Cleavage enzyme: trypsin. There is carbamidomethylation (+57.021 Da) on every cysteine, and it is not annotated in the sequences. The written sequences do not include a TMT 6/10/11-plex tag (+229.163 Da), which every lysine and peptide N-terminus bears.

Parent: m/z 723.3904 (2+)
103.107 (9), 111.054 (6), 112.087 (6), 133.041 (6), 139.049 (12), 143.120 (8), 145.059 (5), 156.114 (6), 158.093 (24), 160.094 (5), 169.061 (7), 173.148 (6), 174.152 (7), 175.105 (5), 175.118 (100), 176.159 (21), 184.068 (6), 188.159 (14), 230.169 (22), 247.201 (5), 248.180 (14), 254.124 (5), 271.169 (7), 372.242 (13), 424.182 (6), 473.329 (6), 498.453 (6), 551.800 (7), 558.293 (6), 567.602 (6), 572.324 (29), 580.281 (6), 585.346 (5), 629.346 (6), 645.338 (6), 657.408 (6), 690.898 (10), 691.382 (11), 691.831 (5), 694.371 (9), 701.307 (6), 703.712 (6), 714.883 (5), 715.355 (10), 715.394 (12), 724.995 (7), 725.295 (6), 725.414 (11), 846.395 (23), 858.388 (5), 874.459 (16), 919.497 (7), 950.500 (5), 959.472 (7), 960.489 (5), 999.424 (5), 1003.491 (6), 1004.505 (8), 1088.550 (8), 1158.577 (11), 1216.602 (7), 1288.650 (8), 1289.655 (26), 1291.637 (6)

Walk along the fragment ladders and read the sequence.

Converting the precursor at m/z 723.3904 (2+) to neutral mass gives 1444.766 Da.

y ions: C-terminus first, starting mass water plus a proton (19.018):
y1 175.118: +156.100 = R
y? 657.408: +482.290 = unidentified residues
y? 874.459: +217.051 = a gap (could be C(+57.02) + G, in either order)
y? 1003.491: +129.032 = E
Final y -> MH+: 442.28 = a gap (could be G + R, or N + V, after taking off the terminal +229.16, in either order)

We read the b series from the N-terminus, starting from a proton (1.007):
b2 372.242: +371.235 = maybe A + A, after taking off the terminal +229.16
b4 572.324: +200.082 = a gap (could be A + E, in either order)
b5 629.346: +57.022 = G
b7 846.395: +217.049 = a gap (could be C(+57.02) + G, in either order)
b8 959.472: +113.077 = L/I
b10 1158.577: +199.105 = a gap (could be A + Q, in either order)
Delta mass, final b ion to full peptide (MH+ minus water): 269.19 = a gap (could be L/I + R, in either order)

Given the precursor mass, the b ion at 372.242 and the y ion at 1003.491 break bonds that are 71.05 apart: A
Given the precursor mass, the b ion at 629.346 and the y ion at 657.408 break bonds that are 160.03 apart: C(+57.02)
Given the precursor mass, the b ion at 846.395 and the y ion at 657.408 break bonds that are 57.02 apart: G
Given the precursor mass, the b ion at 1158.577 and the y ion at 175.118 break bonds that are 113.09 apart: L/I

Sequence with mass gaps: [371.235 Da]AEGCGL[199.105 Da]LR. L is written for L/I.

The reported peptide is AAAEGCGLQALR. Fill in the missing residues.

Gap 371.235 -> [TMT6plex]-AA (371.237)
Gap 199.105 -> QA (199.096)
Whole peptide: calculated 1444.766 Da, measured 1444.766.

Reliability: confident, 99%
Assignments: 175.118 y1; 657.408 y6; 874.459 y8; 1003.491 y9; 372.242 b2; 572.324 b4; 629.346 b5; 846.395 b7; 959.472 b8; 1158.577 b10; 158.093 y1-NH3; 714.883 parent-NH3++; 112.087 R-NH3 immonium; 133.041 C(cam) immonium; 230.169 tag ion